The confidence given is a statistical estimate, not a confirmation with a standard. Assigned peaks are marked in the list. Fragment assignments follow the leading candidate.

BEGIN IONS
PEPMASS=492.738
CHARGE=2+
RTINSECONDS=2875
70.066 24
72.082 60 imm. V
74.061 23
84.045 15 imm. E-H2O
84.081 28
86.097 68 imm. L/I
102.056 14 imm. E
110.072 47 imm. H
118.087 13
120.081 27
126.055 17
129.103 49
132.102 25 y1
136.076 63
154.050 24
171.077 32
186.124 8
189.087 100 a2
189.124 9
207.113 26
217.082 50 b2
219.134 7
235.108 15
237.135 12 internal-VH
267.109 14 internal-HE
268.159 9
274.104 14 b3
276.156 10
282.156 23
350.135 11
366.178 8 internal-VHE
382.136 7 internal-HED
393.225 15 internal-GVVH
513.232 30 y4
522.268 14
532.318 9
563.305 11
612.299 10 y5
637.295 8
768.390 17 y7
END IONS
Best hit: SEGVVHEDL, 0.99
Mods: none | Formula: C41H65N11O17 | Intensity explained: 52% | Backbone bonds with an ion: 5 of 8 | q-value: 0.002 | From protein: Nucleolar protein 56 (NOP56, O00567) | Species: Homo sapiens | Precursor neutral mass: 983.461 Da

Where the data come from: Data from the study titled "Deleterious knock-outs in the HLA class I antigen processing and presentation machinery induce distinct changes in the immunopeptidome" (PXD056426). organism=Homo sapiens. Conditions of this sample: strain: HAP1; material: cultured cells; extract: HLA class I immunopeptides (W6/32 immunoprecipitation). Enzyme: none (no digestion step). Fragmentation was carried out by HCD, with Q Exactive HF as the instrument.